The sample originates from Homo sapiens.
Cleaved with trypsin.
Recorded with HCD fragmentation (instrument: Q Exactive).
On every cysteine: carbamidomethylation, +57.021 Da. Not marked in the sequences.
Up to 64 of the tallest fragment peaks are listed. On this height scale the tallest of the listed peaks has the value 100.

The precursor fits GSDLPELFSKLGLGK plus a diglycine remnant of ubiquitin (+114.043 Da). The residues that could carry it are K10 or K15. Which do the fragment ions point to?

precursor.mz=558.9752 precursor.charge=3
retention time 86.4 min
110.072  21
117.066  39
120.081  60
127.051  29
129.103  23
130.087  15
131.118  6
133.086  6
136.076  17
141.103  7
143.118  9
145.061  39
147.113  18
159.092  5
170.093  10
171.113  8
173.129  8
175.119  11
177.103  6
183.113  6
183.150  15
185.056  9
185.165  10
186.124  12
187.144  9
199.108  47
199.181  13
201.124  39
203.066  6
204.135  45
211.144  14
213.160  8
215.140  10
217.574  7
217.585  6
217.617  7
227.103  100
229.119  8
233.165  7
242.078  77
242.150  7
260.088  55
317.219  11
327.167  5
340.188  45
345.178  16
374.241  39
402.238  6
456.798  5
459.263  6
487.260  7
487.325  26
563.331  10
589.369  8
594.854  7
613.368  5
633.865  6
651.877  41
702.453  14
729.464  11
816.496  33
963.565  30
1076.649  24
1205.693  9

The assignment to K10 agrees with y2 at 204.135, y4 at 374.241 and y5 at 487.325, while the assignment to K15 does not. K10 is the site: GSDLPELFSK[+114.0429]LGLGK.

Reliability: 99%
Peak assignments: y1 147.113 | y2 204.135 | y3 317.219 | y4 374.241 | y5 487.325 | y6 729.464 | y7 816.496 | y8 963.565 | y9 1076.649 | y10 1205.693 | y11++ 651.877 | b2 145.061 | b3 260.088 | y1-H2O 129.103 | y1-NH3 130.087 | y2-H2O 186.124 | b2-H2O 127.051 | b3-H2O 242.078 | a2 117.066 | internal LG-CO 143.118 | internal LG 171.113 | internal LP-CO 183.150 | internal SD-H2O 185.056 | internal PE-CO 199.108 | internal DL-CO 201.124 | internal SD 203.066 | internal LP 211.144 | internal PE 227.103 | internal DL 229.119 | internal LPE 340.188 | internal PELF 487.260 | Imm-F 120.081